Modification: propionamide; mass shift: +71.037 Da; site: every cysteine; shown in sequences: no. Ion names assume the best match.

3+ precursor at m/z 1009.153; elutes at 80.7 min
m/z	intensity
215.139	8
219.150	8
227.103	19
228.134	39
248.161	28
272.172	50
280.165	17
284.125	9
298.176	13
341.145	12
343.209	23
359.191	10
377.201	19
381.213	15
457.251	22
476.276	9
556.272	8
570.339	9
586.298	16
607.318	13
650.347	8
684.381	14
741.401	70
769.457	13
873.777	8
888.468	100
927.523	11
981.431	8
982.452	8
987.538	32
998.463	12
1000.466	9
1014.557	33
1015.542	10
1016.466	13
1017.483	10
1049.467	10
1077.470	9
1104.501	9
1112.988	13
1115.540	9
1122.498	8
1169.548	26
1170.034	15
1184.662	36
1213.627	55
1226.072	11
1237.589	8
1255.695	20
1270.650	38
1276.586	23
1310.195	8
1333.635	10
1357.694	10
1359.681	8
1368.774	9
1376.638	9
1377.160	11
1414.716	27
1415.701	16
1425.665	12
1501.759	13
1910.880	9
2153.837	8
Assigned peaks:
272.172: y2
343.209: y3
457.251: y4
570.339: y5
684.381: y6
741.401: y7
888.468: y8
987.538: y9
1213.627: y11
607.318: y11^2+
1270.650: y12
1357.694: y13
1414.716: y14
1501.759: y15
1910.880: y18
228.134: b2
586.298: b5
1016.466: b10
1115.540: b11
1104.501: y22-NH3^2+
998.463: b10-H2O
227.103: internal-PE
284.125: internal-GPE
Potential peptides:
1. VQINMSQGSAVFDFSGSGPEVFGNLNAPR [confident, 99%]
Calculated monoisotopic mass: 3024.4400 Da
Cleavages seen: 17 of 28
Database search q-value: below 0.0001
Neutral mass: 3024.437 Da
Order not shown by the fragments: V1-Q2, I3-M5, S6-A10, F12-F14, P19-E20, P28-R29

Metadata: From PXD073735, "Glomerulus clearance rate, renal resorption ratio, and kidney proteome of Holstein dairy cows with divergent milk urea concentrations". The sample is from Bos taurus. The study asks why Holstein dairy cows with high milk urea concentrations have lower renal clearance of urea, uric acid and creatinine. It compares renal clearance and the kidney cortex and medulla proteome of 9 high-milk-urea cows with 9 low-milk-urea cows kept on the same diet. Experimental condition: strain: German Holstein; material: kidney cortex and medulla; medium: total mixed ration, 15% crude protein. Digestion: trypsin. Spectrometer: Q Exactive HF.